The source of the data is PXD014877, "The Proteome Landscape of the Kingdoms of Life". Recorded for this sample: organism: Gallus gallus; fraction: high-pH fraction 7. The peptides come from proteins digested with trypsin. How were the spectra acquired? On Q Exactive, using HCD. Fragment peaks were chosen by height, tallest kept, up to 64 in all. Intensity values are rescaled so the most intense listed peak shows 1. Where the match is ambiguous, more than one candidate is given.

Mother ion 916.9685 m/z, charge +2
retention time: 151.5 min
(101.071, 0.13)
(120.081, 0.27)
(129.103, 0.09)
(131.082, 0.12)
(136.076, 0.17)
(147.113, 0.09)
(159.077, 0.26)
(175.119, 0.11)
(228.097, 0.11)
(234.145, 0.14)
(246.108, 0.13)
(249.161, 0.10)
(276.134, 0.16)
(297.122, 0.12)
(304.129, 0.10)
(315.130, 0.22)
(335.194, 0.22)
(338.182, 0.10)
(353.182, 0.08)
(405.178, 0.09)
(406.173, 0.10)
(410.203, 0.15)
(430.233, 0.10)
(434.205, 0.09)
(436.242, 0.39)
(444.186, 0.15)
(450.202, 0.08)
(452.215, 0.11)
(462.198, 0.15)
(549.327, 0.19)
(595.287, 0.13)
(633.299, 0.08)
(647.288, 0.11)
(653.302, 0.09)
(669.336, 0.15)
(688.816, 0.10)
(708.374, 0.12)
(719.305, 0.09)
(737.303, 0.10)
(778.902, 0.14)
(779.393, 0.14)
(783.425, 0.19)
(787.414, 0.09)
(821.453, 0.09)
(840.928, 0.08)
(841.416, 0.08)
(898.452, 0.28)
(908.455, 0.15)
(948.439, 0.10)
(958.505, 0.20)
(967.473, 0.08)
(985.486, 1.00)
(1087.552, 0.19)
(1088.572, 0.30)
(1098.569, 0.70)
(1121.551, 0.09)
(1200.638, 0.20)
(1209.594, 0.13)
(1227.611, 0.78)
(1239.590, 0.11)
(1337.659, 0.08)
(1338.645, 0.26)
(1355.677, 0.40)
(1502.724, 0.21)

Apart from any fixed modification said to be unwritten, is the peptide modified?
None.

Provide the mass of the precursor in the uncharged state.
Multiplying (m/z − 1.00728) by 2 gives a neutral mass of 1831.922 Da.

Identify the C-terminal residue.
Arginine, symbol R.

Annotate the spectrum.
y1 +R	175.119
y2 +Y	338.182
y4 +QE	595.287
y5 +I	708.374
y6 +L	821.453
y7 +H	958.505
y8 +E	1087.552
y9 +L	1200.638
y12++ +NNQ	778.902
b5	633.299
y3-NH3	450.202
a2	249.161
prec-NH3++	908.455
Imm-Q	101.071
Imm-Y	136.076

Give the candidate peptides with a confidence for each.
YINNQLEHLIQEYR
P(correct): 99%

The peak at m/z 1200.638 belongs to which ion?
For m/z 1200.638, the assignment is y9: the last 9 residues (LEHLIQEYR), charge 1+.